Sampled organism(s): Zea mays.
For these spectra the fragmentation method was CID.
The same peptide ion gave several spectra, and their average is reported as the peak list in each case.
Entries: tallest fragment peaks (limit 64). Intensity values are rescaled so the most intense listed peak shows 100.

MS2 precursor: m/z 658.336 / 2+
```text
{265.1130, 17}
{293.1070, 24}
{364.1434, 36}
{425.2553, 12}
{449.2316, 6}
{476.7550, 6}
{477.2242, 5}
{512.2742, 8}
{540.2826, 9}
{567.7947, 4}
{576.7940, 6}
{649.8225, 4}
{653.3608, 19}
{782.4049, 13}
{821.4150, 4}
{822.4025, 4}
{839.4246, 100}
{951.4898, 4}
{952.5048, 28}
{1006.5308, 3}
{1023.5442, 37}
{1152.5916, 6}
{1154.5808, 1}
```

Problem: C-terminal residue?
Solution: Residue: arginine (R).

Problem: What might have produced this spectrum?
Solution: YEAIGELDHIR
Posterior probability: 0.99
Not ruled out: none found

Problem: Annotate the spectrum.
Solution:
- y3, 425.2553
- y4, 540.2826
- y5, 653.3608
- y6, 782.4049
- y7, 839.4246
- y8, 952.5048
- y8²⁺, 476.7550
- y9, 1023.5442
- y9²⁺, 512.2742
- y10, 1152.5916
- y10²⁺, 576.7940
- b2, 293.1070
- b3, 364.1434
- b4, 477.2242
- y7-H2O, 821.4150
- y7-NH3, 822.4025
- y10-H2O²⁺, 567.7947
- a2, 265.1130
- a4, 449.2316

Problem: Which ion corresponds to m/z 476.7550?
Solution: m/z 476.7550 is due to y8²⁺, that is, the last 8 residues (IGELDHIR), charge 2+.

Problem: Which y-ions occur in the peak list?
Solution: y3, y4, y5, y6, y7, y8, y9 and y10.